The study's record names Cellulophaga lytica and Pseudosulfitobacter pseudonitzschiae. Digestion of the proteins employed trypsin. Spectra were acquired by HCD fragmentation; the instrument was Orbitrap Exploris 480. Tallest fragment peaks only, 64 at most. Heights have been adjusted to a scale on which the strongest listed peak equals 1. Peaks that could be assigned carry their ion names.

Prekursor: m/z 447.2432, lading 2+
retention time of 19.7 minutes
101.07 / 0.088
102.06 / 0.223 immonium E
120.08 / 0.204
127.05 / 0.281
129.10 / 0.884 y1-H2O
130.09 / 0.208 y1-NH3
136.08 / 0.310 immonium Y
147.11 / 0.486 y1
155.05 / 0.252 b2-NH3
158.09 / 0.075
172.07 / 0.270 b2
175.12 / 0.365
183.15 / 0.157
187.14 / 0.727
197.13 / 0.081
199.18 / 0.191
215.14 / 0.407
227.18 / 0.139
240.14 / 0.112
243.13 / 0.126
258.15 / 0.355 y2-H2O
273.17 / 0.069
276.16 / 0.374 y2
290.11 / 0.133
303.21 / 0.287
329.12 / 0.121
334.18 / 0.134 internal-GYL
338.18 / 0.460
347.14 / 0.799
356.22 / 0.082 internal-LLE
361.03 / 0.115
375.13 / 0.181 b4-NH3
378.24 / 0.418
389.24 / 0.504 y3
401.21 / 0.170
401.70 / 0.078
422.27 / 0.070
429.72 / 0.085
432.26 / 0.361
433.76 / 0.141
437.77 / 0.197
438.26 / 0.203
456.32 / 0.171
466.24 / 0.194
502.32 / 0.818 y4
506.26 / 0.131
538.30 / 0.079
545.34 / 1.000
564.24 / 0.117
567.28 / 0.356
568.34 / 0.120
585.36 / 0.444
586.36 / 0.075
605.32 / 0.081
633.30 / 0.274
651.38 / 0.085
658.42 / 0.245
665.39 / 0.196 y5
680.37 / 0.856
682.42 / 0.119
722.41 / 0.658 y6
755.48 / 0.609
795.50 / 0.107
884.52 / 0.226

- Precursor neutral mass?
  892.472 Da, which is the difference m/z − 1.00728 multiplied by 2.

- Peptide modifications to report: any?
  None.

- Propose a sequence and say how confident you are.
  GNGYLLEK (prob. 99%)

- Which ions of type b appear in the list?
  b2.

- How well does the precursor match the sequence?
  The mass error is +7.2 ppm, as the calculated m/z is 447.2400.

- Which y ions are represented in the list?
  y1, y2, y3, y4, y5 and y6.